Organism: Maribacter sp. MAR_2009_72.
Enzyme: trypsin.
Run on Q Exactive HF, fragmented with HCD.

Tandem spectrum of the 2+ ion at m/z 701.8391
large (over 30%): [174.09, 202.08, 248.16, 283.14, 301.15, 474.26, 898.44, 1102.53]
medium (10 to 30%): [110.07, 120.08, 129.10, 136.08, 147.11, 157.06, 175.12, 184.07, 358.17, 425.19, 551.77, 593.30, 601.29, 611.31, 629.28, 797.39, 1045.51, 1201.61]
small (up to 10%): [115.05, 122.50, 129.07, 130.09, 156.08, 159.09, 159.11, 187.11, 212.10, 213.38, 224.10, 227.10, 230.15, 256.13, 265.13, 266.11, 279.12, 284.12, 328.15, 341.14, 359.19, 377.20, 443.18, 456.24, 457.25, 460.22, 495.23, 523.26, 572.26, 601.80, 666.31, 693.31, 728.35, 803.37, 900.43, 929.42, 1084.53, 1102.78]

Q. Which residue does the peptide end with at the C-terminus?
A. K, that is, lysine.

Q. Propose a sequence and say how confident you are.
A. NSVGFTWHPETK
Chance of being right: 0.99

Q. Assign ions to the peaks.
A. 147.11 y1, 248.16 y2, 377.20 y3, 474.26 y4, 611.31 y5, 797.39 y6, 898.44 y7, 1045.51 y8, 523.26 y8²⁺, 1102.53 y9, 551.77 y9²⁺, 1201.61 y10, 202.08 b2, 301.15 b3, 358.17 b4, 929.42 b8, 129.10 y1-H2O, 130.09 y1-NH3, 230.15 y2-H2O, 359.19 y3-H2O, 456.24 y4-H2O, 593.30 y5-H2O, 1084.53 y9-H2O, 184.07 b2-H2O, 283.14 b3-H2O, 284.12 b3-NH3, 341.14 b4-NH3, 174.09 a2, 159.11 int. SV-CO, 187.11 int. SV, 227.10 int. PE, 425.19 int. TWH, 572.26 int. FTWH, 110.07 imm H, 120.08 imm F, 159.09 imm W

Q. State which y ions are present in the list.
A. y1, y2, y3, y4, y5, y6, y7, y8, y9 and y10.